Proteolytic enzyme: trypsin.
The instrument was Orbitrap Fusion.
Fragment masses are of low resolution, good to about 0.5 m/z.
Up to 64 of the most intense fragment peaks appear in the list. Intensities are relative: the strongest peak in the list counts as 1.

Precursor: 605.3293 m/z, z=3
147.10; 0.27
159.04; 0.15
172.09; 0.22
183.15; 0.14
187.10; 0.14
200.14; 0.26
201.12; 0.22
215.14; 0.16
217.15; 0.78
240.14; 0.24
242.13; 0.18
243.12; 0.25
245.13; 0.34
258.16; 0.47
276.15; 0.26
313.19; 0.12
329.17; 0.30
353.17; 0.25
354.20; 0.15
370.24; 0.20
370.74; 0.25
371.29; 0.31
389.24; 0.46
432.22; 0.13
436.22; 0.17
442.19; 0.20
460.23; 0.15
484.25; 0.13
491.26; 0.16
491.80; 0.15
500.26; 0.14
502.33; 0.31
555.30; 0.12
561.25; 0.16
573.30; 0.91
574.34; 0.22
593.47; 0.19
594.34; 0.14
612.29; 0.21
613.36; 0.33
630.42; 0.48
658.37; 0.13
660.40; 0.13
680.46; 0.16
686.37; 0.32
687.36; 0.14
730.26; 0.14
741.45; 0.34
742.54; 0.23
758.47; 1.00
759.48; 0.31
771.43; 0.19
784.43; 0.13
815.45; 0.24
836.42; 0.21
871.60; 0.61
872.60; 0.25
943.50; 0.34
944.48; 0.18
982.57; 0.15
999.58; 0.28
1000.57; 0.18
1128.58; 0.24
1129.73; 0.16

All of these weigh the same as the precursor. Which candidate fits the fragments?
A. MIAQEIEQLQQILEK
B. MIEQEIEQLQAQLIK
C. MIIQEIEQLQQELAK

Answer: A

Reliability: 0.99
Fragment annotation: y1+ 147.10; a2+ 217.15; b2+ 245.13; y2-H2O+ 258.16; y2+ 276.15; y3-H2O+ 371.29; y3+ 389.24; y7++ 436.22; y8++ 500.26; y4+ 502.33; b5-H2O+ 555.30; b5+ 573.30; b5+ isotope 574.34; y5+ 630.42; a6+ 658.37; b6+ 686.37; b6+ isotope 687.36; y6+ 758.47; y6+ isotope 759.48; b7+ 815.45; y7+ 871.60; y7+ isotope 872.60; b8+ 943.50; b8+ isotope 944.48; y8-NH3+ 982.57; y8+ 999.58; y8+ isotope 1000.57; y9+ 1128.58; y9+ isotope 1129.73